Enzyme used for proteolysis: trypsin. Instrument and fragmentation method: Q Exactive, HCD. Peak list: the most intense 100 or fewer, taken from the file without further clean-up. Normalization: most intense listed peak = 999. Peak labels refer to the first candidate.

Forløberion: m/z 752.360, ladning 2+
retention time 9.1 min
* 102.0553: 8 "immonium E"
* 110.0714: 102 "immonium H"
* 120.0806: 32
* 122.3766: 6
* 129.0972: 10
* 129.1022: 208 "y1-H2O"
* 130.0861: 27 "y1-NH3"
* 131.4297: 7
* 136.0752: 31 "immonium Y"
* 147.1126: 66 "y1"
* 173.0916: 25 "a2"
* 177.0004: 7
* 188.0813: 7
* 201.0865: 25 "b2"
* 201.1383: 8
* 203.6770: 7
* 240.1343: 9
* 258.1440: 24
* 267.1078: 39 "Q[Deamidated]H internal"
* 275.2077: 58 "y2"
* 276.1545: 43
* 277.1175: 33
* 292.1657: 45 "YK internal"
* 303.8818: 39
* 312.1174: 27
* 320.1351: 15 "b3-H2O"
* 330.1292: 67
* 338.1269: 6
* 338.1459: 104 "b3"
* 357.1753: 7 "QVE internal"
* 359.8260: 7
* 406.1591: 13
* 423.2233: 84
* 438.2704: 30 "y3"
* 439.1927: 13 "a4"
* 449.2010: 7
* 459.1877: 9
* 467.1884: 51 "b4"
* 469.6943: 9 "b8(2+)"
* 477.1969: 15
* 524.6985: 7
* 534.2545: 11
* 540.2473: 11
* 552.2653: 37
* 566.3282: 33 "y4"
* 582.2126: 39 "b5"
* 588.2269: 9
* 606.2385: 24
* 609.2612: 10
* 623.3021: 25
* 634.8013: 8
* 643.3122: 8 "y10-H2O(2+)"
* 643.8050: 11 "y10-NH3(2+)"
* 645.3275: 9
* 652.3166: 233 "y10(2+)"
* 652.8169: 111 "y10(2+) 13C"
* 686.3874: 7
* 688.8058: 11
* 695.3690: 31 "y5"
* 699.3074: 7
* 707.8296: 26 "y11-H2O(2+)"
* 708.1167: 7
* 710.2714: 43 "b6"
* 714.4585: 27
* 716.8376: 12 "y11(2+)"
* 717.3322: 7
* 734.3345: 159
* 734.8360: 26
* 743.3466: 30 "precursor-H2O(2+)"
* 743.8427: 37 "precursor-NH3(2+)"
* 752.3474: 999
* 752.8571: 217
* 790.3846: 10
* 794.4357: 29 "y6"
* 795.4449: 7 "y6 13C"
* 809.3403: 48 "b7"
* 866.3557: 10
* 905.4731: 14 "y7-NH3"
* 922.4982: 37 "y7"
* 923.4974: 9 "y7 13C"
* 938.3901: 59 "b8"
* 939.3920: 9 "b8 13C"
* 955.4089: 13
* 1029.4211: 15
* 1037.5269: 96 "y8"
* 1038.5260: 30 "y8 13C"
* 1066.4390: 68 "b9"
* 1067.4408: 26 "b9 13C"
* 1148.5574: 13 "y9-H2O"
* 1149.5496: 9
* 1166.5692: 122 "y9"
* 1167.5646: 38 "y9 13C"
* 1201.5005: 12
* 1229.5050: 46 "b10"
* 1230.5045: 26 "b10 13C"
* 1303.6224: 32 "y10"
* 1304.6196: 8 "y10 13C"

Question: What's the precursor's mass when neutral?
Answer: 1502.705 Da, where the mass equals 2 times (m/z − 1.00728).

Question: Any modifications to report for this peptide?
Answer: Yes, as follows: deamidation on Q2.

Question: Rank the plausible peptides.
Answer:
1. AQ[Deamidated]HEDQVEQYKK, 99%

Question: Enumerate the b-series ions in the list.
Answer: b2, b3, b4, b5, b6, b7, b8, b9 and b10.